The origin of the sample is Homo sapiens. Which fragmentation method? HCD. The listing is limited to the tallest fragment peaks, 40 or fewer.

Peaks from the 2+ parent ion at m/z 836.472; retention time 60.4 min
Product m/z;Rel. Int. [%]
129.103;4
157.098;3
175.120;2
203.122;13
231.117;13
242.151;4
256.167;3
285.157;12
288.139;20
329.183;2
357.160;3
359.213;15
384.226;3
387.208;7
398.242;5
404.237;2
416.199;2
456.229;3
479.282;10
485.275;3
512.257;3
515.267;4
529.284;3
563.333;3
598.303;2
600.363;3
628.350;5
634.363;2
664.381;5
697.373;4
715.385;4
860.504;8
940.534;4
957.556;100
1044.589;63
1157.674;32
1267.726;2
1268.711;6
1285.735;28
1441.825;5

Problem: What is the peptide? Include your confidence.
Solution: MVGVQLSPPVTFQLR 0.99

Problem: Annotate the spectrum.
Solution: {"175.120": "y1 +R", "563.333": "y4 +FQL", "664.381": "y5 +T", "860.504": "y7 +PV", "957.556": "y8 +P", "479.282": "y8(2+)", "1044.589": "y9 +S", "1157.674": "y10 +L", "1285.735": "y11 +Q", "1441.825": "y13 +GV", "231.117": "b2 +MV", "288.139": "b3 +G", "387.208": "b4 +V", "515.267": "b5 +Q", "628.350": "b6 +L", "715.385": "b7 +S", "940.534": "y8-NH3", "1267.726": "y11-H2O", "1268.711": "y11-NH3", "634.363": "y11-H2O(2+)", "697.373": "b7-H2O", "203.122": "a2", "359.213": "a4", "129.103": "internal VG-CO", "157.098": "internal VG", "242.151": "internal QL", "256.167": "internal VGV", "285.157": "internal GVQ", "329.183": "internal QLS", "384.226": "internal VGVQ", "398.242": "internal GVQL"}

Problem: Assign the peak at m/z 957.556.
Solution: m/z 957.556 = y8; the last 8 residues (PPVTFQLR), charge 1+.

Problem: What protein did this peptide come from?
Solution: Nucleoplasmin-2 (NPM2, Q86SE8), residues 93 to 107.

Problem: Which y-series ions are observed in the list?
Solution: y1, y4, y5, y7, y8, y9, y10, y11 and y13.